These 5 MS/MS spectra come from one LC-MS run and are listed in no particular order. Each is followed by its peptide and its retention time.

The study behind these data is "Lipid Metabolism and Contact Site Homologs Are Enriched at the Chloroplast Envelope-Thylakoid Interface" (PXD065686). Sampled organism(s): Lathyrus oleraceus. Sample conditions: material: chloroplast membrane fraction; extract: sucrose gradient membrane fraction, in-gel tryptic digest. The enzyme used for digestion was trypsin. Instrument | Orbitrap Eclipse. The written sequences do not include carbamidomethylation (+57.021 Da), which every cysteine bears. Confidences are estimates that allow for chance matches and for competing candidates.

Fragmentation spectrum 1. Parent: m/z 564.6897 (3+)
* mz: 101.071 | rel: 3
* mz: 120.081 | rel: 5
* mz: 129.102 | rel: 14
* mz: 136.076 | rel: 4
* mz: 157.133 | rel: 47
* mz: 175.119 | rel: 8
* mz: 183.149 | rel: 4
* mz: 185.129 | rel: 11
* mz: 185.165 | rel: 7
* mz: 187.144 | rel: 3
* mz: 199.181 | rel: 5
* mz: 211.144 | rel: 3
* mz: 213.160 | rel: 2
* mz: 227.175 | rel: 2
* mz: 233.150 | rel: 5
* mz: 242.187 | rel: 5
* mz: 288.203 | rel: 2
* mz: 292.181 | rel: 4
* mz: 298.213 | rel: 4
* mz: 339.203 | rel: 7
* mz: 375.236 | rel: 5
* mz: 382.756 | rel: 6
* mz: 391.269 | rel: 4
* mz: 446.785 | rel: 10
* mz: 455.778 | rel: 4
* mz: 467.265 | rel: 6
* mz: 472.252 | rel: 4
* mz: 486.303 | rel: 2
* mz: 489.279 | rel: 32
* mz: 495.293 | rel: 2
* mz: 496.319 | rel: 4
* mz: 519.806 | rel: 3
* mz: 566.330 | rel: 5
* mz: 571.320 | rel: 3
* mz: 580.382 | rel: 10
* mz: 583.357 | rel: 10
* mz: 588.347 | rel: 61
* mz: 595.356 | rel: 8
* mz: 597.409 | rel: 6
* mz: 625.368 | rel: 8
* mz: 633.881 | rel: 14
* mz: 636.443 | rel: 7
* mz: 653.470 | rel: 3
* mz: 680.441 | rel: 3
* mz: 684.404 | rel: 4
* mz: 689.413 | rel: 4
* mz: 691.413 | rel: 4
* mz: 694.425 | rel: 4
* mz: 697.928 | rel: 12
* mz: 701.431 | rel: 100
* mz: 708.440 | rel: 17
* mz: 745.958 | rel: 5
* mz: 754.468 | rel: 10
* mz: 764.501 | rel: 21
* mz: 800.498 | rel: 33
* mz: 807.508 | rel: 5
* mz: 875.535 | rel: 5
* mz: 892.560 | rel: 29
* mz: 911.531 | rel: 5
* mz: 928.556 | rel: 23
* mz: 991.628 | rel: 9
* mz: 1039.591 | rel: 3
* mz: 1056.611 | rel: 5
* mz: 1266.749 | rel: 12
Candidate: AIIKPLQQVLVNSLR
Estimated confidence: 99%
Peak assignments:
m/z 101.071: imm Q
m/z 157.133: a2
m/z 175.119: y1
m/z 183.149: int. PL-CO
m/z 185.129: b2
m/z 185.165: int. VL-CO
m/z 199.181: int. II-CO
m/z 211.144: int. PL
m/z 213.160: int. VL
m/z 227.175: int. II
m/z 242.187: int. IK
m/z 288.203: y2
m/z 298.213: b3
m/z 339.203: int. PLQ
m/z 375.236: y3
m/z 382.756: b7^2
m/z 446.785: b8^2
m/z 455.778: y8-H2O^2
m/z 467.265: int. PLQQ
m/z 472.252: y4-NH3
m/z 489.279: y4
m/z 496.319: b9^2
m/z 519.806: y9-H2O^2
m/z 566.330: int. PLQQV
m/z 571.320: y5-NH3
m/z 588.347: y5
m/z 625.368: y11-NH3^2
m/z 633.881: y11^2
m/z 636.443: b6
m/z 684.404: y6-NH3
m/z 689.413: y12-NH3^2
m/z 694.425: b13-NH3^2
m/z 697.928: y12^2
m/z 701.431: y6
m/z 745.958: y13-NH3^2
m/z 754.468: y13^2
m/z 764.501: b7
m/z 800.498: y7
m/z 875.535: b8-NH3
m/z 892.560: b8
m/z 911.531: y8-NH3
m/z 928.556: y8
m/z 991.628: b9
m/z 1039.591: y9-NH3
m/z 1056.611: y9
m/z 1266.749: y11
tR = 85.2 min

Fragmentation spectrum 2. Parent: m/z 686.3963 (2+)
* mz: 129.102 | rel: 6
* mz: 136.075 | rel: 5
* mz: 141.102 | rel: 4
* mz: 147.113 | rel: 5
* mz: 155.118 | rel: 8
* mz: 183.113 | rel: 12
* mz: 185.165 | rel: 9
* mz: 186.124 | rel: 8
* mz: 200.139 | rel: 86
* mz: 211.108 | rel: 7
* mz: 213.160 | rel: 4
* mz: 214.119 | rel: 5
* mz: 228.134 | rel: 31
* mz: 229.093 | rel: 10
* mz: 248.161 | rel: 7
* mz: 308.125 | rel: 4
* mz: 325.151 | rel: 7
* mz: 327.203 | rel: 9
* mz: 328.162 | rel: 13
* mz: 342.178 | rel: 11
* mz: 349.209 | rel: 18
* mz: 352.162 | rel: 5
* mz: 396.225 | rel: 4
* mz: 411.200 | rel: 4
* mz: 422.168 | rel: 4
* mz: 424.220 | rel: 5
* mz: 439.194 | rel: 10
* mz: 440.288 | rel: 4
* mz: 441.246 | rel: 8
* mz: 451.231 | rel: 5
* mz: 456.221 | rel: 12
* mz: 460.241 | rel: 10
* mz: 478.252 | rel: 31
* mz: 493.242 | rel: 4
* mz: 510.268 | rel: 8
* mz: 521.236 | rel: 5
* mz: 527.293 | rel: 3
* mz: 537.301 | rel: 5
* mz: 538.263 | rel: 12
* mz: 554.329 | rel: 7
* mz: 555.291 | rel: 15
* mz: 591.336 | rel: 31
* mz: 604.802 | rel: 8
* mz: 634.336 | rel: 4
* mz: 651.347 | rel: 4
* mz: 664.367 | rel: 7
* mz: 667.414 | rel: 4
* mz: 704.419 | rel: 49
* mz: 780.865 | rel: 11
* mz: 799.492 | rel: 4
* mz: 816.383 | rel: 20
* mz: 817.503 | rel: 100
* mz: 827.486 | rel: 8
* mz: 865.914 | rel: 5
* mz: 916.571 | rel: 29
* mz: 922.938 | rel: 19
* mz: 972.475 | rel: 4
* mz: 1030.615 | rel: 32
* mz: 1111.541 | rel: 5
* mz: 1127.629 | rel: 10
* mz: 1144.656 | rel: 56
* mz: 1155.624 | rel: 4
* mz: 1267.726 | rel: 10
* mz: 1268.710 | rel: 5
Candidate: NLNNVLLIETTK
Estimated confidence: 99%
Peak assignments:
m/z 129.102: y1-H2O
m/z 147.113: y1
m/z 185.165: int. VL-CO
m/z 186.124: int. NV-CO
m/z 200.139: a2
m/z 211.108: b2-NH3
m/z 213.160: int. VL
m/z 214.119: int. NV
m/z 228.134: b2
m/z 229.093: int. NN
m/z 248.161: y2
m/z 325.151: b3-NH3
m/z 327.203: int. NVL
m/z 328.162: int. NNV
m/z 342.178: b3
m/z 349.209: y3
m/z 439.194: b4-NH3
m/z 440.288: int. NVLL
m/z 441.246: int. LNNV
m/z 456.221: b4
m/z 460.241: y4-H2O
m/z 478.252: y4
m/z 527.293: a5
m/z 538.263: b5-NH3
m/z 555.291: b5
m/z 591.336: y5
m/z 651.347: b6-NH3
m/z 704.419: y6
m/z 799.492: y7-H2O
m/z 817.503: y7
m/z 916.571: y8
m/z 1030.615: y9
m/z 1127.629: y10-NH3
m/z 1144.656: y10
tR = 74.1 min

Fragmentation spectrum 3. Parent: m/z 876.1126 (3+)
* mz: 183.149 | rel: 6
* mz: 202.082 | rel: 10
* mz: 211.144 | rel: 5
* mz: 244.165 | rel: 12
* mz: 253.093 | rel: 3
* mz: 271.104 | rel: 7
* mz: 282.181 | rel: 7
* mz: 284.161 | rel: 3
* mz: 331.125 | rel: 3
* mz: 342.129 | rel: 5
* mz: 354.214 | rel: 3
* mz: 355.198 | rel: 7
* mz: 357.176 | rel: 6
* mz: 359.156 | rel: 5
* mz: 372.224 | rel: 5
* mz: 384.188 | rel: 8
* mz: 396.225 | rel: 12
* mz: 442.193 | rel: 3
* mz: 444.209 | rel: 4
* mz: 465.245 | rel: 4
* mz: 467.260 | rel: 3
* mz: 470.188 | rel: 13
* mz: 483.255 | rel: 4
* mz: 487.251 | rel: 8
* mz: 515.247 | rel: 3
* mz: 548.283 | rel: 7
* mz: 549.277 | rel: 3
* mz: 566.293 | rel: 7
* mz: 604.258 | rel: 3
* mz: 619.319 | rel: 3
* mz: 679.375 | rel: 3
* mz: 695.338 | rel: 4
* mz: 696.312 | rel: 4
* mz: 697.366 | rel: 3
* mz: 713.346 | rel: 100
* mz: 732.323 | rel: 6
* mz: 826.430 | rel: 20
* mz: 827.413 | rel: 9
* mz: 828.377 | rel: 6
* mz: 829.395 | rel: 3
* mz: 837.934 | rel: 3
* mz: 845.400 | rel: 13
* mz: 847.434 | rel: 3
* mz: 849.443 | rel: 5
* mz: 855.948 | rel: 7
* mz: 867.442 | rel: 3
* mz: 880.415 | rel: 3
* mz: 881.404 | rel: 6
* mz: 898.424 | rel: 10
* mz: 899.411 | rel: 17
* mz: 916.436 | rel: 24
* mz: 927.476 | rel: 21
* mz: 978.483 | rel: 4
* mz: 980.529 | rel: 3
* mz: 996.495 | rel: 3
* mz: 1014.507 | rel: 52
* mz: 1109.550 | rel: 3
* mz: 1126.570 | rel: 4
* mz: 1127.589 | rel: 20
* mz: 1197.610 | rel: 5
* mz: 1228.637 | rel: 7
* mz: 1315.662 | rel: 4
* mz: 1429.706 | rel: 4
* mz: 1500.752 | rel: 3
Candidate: NSSLSDQLAPLANSTLSTLPEDQPK
Estimated confidence: 99%
Peak assignments:
m/z 183.149: int. PL-CO
m/z 202.082: b2
m/z 211.144: int. PL
m/z 244.165: y2
m/z 271.104: b3-H2O
m/z 282.181: int. LAP
m/z 331.125: int. SDQ
m/z 342.129: int. PED
m/z 354.214: y3-H2O
m/z 355.198: y3-NH3
m/z 357.176: y6^2
m/z 372.224: y3
m/z 384.188: b4-H2O
m/z 396.225: int. PLAN
m/z 444.209: int. LSDQ
m/z 470.188: int. PEDQ
m/z 483.255: int. PLANS
m/z 487.251: y4
m/z 604.258: b6
m/z 695.338: y6-H2O
m/z 696.312: y6-NH3
m/z 713.346: y6
m/z 826.430: y7
m/z 828.377: b8-NH3
m/z 845.400: b8
m/z 847.434: y16-NH3^2
m/z 855.948: y16^2
m/z 898.424: b9-H2O
m/z 899.411: b9-NH3
m/z 916.436: b9
m/z 927.476: y8
m/z 996.495: y9-H2O
m/z 1014.507: y9
m/z 1109.550: b11-NH3
m/z 1126.570: b11
m/z 1127.589: y10
m/z 1197.610: b12
m/z 1228.637: y11
m/z 1315.662: y12
m/z 1429.706: y13
m/z 1500.752: y14
tR = 90.7 min

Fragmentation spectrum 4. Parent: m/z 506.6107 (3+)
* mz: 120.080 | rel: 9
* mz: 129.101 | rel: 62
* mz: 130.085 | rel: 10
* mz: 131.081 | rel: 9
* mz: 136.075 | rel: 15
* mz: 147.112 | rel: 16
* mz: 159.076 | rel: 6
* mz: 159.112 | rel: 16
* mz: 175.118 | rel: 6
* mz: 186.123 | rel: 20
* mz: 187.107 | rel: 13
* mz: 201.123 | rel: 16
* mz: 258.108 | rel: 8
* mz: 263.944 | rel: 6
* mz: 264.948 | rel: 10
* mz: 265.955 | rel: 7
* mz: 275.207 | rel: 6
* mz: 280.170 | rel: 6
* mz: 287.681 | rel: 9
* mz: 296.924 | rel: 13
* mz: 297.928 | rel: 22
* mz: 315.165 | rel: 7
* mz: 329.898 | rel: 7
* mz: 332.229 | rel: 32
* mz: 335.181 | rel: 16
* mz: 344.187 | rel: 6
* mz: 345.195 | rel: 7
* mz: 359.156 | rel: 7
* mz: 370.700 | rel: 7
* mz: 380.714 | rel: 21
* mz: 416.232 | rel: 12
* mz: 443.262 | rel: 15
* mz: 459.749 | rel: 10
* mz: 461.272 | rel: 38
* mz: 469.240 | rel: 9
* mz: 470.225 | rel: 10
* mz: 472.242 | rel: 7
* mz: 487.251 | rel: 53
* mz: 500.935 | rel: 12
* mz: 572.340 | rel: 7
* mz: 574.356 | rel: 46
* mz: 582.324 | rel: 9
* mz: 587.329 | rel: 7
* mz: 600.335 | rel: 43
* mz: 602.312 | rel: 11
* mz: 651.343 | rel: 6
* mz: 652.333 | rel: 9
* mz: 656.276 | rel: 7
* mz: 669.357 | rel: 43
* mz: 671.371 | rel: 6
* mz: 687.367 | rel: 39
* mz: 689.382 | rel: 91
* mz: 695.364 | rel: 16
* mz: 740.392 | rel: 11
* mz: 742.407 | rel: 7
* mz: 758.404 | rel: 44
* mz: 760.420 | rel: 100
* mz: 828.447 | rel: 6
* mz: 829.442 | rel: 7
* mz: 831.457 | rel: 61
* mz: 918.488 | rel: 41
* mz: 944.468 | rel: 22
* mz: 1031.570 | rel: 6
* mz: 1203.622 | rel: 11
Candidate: KSVGDLSAADLEGKK
Estimated confidence: 99%
Peak assignments:
m/z 129.101: y1-H2O
m/z 130.085: y1-NH3
m/z 131.081: int. SA-CO
m/z 147.112: y1
m/z 159.076: int. SA
m/z 159.112: int. SV-CO
m/z 186.123: int. GK
m/z 187.107: int. SV
m/z 201.123: int. LS
m/z 258.108: int. AAD
m/z 275.207: y2
m/z 287.681: y5^2
m/z 315.165: int. EGK
m/z 332.229: y3
m/z 335.181: b7-H2O^2
m/z 344.187: b7^2
m/z 345.195: y6^2
m/z 359.156: int. SVGD
m/z 370.700: b8-H2O^2
m/z 380.714: y7^2
m/z 416.232: y8^2
m/z 443.262: y4-H2O
m/z 459.749: y9^2
m/z 461.272: y4
m/z 469.240: b5-H2O
m/z 470.225: b5-NH3
m/z 487.251: b5
m/z 500.935: precursor-NH3^3
m/z 572.340: a6
m/z 574.356: y5
m/z 582.324: b6-H2O
m/z 600.335: b6
m/z 602.312: y12^2
m/z 669.357: b7-H2O
m/z 671.371: y6-H2O
m/z 687.367: b7
m/z 689.382: y6
m/z 695.364: y14^2
m/z 740.392: b8-H2O
m/z 742.407: y7-H2O
m/z 758.404: b8
m/z 760.420: y7
m/z 829.442: b9
m/z 831.457: y8
m/z 918.488: y9
m/z 944.468: b10
m/z 1031.570: y10
m/z 1203.622: y12
tR = 30.6 min

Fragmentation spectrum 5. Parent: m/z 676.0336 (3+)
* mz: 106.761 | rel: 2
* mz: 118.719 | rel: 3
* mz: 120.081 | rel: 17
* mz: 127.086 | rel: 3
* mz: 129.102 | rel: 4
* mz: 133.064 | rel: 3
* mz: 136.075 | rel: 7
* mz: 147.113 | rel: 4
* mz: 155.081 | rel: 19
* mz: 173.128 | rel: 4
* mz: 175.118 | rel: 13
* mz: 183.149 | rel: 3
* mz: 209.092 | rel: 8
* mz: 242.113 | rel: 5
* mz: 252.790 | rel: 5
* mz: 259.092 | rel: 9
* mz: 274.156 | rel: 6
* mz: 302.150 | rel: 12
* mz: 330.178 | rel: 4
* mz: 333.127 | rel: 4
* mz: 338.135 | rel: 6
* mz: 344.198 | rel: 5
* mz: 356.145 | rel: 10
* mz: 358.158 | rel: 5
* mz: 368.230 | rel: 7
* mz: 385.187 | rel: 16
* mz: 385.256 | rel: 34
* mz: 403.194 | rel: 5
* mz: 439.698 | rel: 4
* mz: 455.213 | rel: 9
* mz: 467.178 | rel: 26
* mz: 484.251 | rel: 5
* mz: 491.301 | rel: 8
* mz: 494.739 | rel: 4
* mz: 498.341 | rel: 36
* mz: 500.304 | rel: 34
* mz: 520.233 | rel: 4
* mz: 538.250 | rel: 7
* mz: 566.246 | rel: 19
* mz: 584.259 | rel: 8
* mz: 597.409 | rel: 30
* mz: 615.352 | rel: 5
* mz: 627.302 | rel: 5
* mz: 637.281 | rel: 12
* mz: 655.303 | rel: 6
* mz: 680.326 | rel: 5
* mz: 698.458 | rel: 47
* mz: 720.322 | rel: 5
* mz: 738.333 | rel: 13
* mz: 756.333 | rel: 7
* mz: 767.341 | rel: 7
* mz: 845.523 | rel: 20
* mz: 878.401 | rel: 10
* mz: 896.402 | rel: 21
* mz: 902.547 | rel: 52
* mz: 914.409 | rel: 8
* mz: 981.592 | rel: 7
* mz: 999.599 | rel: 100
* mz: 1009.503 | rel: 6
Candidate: EPEEVATASLPGFTVLPLR
Estimated confidence: 99%
Peak assignments:
m/z 120.081: imm F
m/z 127.086: int. PG-CO
m/z 155.081: int. PG
m/z 175.118: y1
m/z 209.092: b2-H2O
m/z 259.092: int. EE
m/z 302.150: int. PGF
m/z 338.135: b3-H2O
m/z 356.145: b3
m/z 368.230: y3-NH3
m/z 385.256: y3
m/z 455.213: int. PEEV
m/z 467.178: b4-H2O
m/z 491.301: y9-H2O^2
m/z 498.341: y4
m/z 500.304: y9^2
m/z 566.246: b5-H2O
m/z 584.259: b5
m/z 597.409: y5
m/z 615.352: int. PGFTVL
m/z 627.302: a6
m/z 637.281: b6-H2O
m/z 655.303: b6
m/z 698.458: y6
m/z 738.333: b7-H2O
m/z 756.333: b7
m/z 845.523: y7
m/z 896.402: b9-H2O
m/z 902.547: y8
m/z 914.409: b9
m/z 981.592: y9-H2O
m/z 999.599: y9
tR = 102.4 min